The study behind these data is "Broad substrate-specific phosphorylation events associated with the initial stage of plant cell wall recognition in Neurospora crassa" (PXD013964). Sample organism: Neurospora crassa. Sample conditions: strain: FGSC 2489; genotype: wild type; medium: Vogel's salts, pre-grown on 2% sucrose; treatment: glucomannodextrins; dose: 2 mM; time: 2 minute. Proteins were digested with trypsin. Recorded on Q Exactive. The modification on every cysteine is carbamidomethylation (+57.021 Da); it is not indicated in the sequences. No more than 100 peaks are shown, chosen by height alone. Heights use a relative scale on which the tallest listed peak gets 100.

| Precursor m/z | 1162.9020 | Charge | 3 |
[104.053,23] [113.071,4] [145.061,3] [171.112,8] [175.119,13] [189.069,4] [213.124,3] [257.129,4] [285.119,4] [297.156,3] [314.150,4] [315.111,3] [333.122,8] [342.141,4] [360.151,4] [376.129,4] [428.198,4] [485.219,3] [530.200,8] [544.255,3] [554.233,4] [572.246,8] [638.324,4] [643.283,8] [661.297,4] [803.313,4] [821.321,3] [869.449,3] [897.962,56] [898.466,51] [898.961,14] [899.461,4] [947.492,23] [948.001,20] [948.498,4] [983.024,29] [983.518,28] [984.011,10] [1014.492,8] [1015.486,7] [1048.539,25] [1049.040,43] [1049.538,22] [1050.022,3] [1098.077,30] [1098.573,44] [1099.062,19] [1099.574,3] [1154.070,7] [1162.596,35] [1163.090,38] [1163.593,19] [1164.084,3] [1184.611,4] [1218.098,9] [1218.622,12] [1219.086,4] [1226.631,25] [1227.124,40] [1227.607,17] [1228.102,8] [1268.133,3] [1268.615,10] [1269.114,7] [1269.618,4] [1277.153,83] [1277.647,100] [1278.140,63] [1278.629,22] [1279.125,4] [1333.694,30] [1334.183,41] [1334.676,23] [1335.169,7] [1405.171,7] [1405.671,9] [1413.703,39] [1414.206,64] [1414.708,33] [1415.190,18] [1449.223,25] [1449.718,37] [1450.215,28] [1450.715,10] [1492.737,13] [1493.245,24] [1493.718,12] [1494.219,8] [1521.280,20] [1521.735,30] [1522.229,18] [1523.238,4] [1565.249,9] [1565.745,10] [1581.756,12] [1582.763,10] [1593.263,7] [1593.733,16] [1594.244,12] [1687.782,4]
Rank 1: IGMGSGSACITQEVMAVGRPQATAVYNVSSFAAR - almost certain
Backbone bonds with an ion: 19 of 33 | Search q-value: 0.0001 | Taxon: Neurospora crassa | Neutral mass: 3485.684 Da | Order not fixed by the main ion series: I1-G2, G4-S5, Q12-E13, R19-T23, A24-V25, Y26-V28, S29-A33
Fragment ions:
104.053 → imm(M)
145.061 → internal GS
171.112 → b2
175.119 → y1
189.069 → internal GM
297.156 → internal PQA
333.122 → internal GMGS
376.129 → internal GSAC
428.198 → b5-H2O
485.219 → b6-H2O
572.246 → b7-H2O
638.324 → y6
643.283 → b8-H2O
661.297 → b8
803.313 → b9-H2O
821.321 → b9
869.449 → y16++
897.962 → y17++
898.466 → y17++ isotope
898.961 → y17++ 2nd isotope
899.461 → y17++ 3rd isotope
947.492 → y18++
948.001 → y18++ isotope
948.498 → y18++ 2nd isotope
983.024 → y19++
983.518 → y19++ isotope
984.011 → y19++ 2nd isotope
1014.492 → y9
1048.539 → y20++
1049.040 → y20++ isotope
1049.538 → y20++ 2nd isotope
1098.077 → y21++
1098.573 → y21++ isotope
1154.070 → y22-NH3++
1184.611 → y11
1218.098 → y23-NH3++
1226.631 → y23++
1227.124 → y23++ isotope
1268.133 → y24-H2O++
1268.615 → y12-NH3
1269.618 → y12-NH3 isotope
1277.153 → y24++
1277.647 → y24++ isotope
1278.140 → y24++ 2nd isotope
1333.694 → y25++
1405.171 → y26-NH3++
1405.671 → y26-NH3++ isotope
1413.703 → y26++
1414.206 → y26++ isotope
1414.708 → y26++ 2nd isotope
1449.223 → y27++
1449.718 → y27++ isotope
1450.215 → y27++ 2nd isotope
1450.715 → y27++ 3rd isotope
1492.737 → y28++
1493.245 → y28++ isotope
1521.280 → y29++
1593.263 → y31++
1593.733 → b16